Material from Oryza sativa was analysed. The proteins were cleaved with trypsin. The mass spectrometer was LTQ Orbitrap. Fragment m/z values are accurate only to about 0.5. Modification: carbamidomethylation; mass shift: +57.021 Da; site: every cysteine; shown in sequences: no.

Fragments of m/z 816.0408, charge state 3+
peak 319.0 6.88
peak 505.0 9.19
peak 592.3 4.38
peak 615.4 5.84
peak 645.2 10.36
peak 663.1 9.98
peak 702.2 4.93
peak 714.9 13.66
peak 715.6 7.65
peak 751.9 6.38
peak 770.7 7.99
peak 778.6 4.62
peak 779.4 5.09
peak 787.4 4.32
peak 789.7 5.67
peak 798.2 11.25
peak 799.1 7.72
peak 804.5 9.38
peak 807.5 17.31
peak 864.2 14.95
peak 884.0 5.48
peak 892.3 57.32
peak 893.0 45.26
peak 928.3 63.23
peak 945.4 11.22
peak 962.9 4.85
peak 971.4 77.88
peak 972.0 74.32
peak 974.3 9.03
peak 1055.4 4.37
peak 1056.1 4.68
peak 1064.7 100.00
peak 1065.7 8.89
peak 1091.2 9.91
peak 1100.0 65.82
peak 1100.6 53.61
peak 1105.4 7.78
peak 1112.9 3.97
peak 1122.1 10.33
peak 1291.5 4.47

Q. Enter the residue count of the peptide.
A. 23 amino acid residues.

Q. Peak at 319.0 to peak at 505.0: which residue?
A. The observed gap, 186.0, agrees with the residue mass of tryptophan (W), 186.1.

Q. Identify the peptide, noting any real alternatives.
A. SCAWSAGLGQHWCGSADQLGLGK
Confidence: confident, 99%

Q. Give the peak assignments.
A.
615.4: y6+
945.4: y10+
1105.4: y11+
1291.5: y12+
714.9: y13++
807.5: y15++
864.2: y16++
892.3: y17++
928.3: y18++
971.4: y19++
1064.7: y20++
1100.0: y21++
319.0: b3+
505.0: b4+
592.3: b5+
663.1: b6+
1122.1: b21++
798.2: y15-H2O++
1055.4: y20-H2O++
1091.2: y21-H2O++
645.2: b6-H2O+
702.2: b7-H2O+
1112.9: b21-H2O++

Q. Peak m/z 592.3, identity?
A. The peak at m/z 592.3 is the ion b5+, which here means the first 5 residues (SCAWS), charge 1+.

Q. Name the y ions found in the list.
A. y6, y10, y11, y12, y13, y15, y16, y17, y18, y19, y20 and y21.

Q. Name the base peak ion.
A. The peak at m/z 1064.7 is assigned to y20++, which represents the last 20 residues (WSAGLGQHWCGSADQLGLGK), charge 2+.

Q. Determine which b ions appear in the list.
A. b3, b4, b5, b6 and b21.